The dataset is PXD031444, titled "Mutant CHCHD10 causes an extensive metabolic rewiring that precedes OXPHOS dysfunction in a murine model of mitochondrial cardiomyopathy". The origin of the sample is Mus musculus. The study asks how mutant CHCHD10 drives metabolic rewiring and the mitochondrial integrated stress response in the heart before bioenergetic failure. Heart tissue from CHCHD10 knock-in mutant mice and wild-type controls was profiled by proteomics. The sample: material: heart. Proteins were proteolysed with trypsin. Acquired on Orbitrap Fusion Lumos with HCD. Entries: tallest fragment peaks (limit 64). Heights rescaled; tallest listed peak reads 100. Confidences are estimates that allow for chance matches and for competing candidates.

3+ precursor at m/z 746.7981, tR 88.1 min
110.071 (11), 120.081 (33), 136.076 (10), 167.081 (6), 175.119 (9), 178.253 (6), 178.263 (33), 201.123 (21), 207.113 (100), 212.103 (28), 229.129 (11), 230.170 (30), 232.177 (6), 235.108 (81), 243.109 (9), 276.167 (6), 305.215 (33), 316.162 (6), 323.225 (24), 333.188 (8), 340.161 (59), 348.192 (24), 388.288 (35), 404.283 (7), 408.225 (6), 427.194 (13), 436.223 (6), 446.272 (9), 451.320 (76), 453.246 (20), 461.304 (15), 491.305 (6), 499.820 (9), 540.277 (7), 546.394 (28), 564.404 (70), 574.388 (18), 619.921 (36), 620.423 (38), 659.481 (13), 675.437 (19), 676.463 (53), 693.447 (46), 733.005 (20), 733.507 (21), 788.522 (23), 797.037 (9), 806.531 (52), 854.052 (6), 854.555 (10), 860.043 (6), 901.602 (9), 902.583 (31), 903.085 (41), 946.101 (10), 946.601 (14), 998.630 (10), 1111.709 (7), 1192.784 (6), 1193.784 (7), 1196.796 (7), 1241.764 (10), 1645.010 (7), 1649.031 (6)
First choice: SFLSPNQILK[TMTpro]LEIK[TMTpro] [very strong, 99%]
Precursor mass error: +3.6 ppm | Intensity explained: 75% | Bond coverage: 12 of 13 | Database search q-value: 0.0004 | Protein match: ATP synthase peripheral stalk subunit OSCP, mitochondrial (Atp5po, Q9DB20) | Protein positions: 163-176 | Organism: Mus musculus | Observed mass: 2237.372 Da
Fragment matches:
Imm-F 120.081
int LS 201.123
a2 207.113
int PN 212.103
b2 235.108
int NQ 243.109
cleaved tag 305.215
int PNQ 340.161
b3 348.192
int SPNQ 427.194
y1 451.320
int PNQI 453.246
y2-H2O 546.394
y2 564.404
y5++ 619.921
y5++ 13C 620.423
int ILK[TMTpro] 659.481
y3-H2O 675.437
y6++ 676.463
y3 693.447
y7++ 733.005
y7++ 13C 733.507
y4-H2O 788.522
y8++ 797.037
y4 806.531
y9++ 854.052
y9++ 13C 854.555
y10++ 902.583
y10++ 13C 903.085
y11++ 946.101
y11++ 13C 946.601
int PNQILK[TMTpro] 998.630